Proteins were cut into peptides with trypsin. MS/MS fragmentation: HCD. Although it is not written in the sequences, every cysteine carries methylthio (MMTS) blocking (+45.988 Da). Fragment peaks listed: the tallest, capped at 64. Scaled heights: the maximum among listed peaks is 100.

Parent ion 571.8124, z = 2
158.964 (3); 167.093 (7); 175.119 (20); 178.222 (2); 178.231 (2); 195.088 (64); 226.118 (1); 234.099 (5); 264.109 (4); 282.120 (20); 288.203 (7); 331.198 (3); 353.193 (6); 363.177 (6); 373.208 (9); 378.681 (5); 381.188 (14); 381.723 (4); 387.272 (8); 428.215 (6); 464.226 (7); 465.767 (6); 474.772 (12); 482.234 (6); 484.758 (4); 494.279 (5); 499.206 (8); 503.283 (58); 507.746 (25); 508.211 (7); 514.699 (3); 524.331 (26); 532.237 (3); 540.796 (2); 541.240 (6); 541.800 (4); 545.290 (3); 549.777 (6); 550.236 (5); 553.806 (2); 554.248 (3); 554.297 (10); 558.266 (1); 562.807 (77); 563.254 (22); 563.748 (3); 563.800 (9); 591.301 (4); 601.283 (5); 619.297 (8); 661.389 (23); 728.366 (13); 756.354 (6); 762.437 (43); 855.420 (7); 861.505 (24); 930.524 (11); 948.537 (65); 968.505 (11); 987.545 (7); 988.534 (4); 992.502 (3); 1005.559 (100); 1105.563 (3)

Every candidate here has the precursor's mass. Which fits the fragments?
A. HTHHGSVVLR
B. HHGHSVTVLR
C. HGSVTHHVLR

Answer: C
b and y ions matched in the spectrum: 11 for A, 11 for B and 24 for C.

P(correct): 99%
Peak assignments:
- y1, 175.119
- y2, 288.203
- y3, 387.272
- y4, 524.331
- y5, 661.389
- y5 2+, 331.198
- y6, 762.437
- y6 2+, 381.723
- y7, 861.505
- y8, 948.537
- y8 2+, 474.772
- y9, 1005.559
- y9 2+, 503.283
- b2, 195.088
- b3, 282.120
- b4, 381.188
- b5, 482.234
- b6, 619.297
- b7, 756.354
- b7 2+, 378.681
- b8, 855.420
- b8 2+, 428.215
- b9, 968.505
- b9 2+, 484.758
- y6-NH3 2+, 373.208
- y8-H2O, 930.524
- y8-H2O 2+, 465.767
- y9-H2O, 987.545
- y9-NH3, 988.534
- y9-H2O 2+, 494.279
- b3-H2O, 264.109
- b4-H2O, 363.177
- b5-H2O, 464.226
- b6-H2O, 601.283
- a2, 167.093
- a4, 353.193
- a6, 591.301
- parent-H2O 2+, 562.807